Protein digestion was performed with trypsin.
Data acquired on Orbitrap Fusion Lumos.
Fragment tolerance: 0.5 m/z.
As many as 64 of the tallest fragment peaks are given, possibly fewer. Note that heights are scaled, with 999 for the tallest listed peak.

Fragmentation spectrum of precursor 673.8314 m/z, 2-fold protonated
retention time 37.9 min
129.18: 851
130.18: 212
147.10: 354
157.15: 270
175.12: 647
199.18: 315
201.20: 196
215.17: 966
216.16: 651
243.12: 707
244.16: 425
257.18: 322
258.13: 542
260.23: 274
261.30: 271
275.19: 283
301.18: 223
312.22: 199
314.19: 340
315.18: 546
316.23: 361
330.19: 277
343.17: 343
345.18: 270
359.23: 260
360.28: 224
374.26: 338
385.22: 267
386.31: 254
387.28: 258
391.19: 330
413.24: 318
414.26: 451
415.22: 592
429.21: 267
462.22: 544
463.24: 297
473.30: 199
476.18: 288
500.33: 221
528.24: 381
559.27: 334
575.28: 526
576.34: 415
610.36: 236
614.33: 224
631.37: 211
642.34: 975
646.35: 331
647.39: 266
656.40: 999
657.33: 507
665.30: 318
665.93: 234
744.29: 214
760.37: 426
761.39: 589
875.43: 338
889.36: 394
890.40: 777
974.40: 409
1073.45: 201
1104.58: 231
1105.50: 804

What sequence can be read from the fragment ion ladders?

A precursor at m/z 673.8314 with charge 2+ means a neutral mass of 1345.648 Da.

y series (read from the C-terminus; start 19.018, water plus a proton):
y1 175.12: +156.10 = R
y3 391.19: +216.07 = tentatively D + T, or E + S, order unknown
y4 462.22: +71.03 = A
y5 575.28: +113.06 = L/I
y6 646.35: +71.07 = A
y7 760.37: +114.02 = N
y8 889.36: +128.99 = E
y10 1104.58: +215.22 = tentatively K/Q + S, or N + T, order unknown
Subtracting the last y ion from MH+: 242.08 = tentatively E + L/I, or K/Q + N, order unknown

Beginning at a proton (1.007), read the b ions from the N-terminus:
b2 243.12: +242.11 = tentatively E + L/I, or K/Q + N, order unknown
b3 330.19: +87.07 = S

Given the precursor mass, the b ion at 330.19 and the y ion at 889.36 break bonds that are 128.11 apart: K/Q

From these steps alone: [242.11]S(K/Q)ENALA[216.07]R. Read L as L or I.

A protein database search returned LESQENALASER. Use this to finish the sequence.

LE accounts for the 242.11 gap (calc. 242.127).
SE accounts for the 216.07 gap (calc. 216.075).
Its calculated mass is 1345.647 Da, and the precursor gives 1345.648.

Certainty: 0.99
Identified fragments: y1-H2O at 157.15; y1 at 175.12; a2 at 215.17; b2 at 243.12; b3-H2O at 312.22; b3 at 330.19; y3 at 391.19; y4 at 462.22; y9-H2O²⁺ at 500.33; a5 at 559.27; y5 at 575.28; y6 at 646.35; y7 at 760.37; y8 at 889.36; y10 at 1104.58